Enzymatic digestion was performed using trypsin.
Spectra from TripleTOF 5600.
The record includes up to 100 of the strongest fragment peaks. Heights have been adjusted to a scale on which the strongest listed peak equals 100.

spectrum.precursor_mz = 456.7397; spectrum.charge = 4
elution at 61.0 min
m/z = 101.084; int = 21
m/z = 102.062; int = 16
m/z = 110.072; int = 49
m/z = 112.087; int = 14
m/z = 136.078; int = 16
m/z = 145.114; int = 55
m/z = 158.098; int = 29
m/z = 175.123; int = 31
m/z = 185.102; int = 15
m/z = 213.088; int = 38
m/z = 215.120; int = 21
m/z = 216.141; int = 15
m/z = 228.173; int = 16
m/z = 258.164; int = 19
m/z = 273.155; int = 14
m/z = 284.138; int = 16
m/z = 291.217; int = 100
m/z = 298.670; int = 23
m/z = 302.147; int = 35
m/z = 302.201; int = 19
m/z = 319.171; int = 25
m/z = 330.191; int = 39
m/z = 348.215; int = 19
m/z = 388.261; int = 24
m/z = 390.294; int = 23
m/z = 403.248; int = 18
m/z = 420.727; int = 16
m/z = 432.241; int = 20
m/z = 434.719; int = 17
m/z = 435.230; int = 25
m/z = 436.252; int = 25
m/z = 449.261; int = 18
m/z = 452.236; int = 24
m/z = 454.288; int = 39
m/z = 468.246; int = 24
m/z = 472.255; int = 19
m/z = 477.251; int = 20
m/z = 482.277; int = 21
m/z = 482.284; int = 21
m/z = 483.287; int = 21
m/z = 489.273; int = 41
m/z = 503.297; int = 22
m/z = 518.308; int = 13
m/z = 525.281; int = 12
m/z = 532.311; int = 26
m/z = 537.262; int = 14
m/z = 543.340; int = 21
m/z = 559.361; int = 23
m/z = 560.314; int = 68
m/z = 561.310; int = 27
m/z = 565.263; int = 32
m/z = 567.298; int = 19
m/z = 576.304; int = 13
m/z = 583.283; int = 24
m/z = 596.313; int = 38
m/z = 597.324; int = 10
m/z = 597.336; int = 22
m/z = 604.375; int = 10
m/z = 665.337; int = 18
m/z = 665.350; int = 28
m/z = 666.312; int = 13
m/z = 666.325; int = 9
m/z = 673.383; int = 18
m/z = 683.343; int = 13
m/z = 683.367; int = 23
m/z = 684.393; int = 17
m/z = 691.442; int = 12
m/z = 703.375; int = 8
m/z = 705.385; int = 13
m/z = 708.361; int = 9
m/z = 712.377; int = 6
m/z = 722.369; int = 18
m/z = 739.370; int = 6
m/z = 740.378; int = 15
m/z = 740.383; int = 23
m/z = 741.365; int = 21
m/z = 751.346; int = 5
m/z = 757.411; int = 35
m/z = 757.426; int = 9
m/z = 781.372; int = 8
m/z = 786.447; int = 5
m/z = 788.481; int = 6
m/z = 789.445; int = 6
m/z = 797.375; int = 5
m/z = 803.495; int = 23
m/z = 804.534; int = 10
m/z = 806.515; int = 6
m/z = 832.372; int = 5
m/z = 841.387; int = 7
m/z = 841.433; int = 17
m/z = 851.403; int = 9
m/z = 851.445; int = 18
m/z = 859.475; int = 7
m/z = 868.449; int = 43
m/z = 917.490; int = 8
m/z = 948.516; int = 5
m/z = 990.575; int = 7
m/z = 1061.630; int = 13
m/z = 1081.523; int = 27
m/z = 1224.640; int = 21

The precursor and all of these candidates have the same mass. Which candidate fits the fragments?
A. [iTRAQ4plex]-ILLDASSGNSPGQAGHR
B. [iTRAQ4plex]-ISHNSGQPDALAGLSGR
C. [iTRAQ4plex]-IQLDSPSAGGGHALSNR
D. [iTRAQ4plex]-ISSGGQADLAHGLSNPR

B, peptide [iTRAQ4plex]-ISHNSGQPDALAGLSGR.

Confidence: high
Identified fragments:
110.072 imm H
112.087 imm R-NH3
298.670 b4^2+
302.147 y3-NH3
319.171 y3
434.719 b7^2+
452.236 precursor-H2O^4+
454.288 a3
468.246 internal PDALA
472.255 y5-NH3
482.284 b3
489.273 y5
560.314 y6
665.350 b5-H2O
666.325 b5-NH3
683.367 b5
722.369 b6-H2O
740.378 y15^2+
740.383 b6
851.403 b7-NH3
859.475 y9
868.449 b7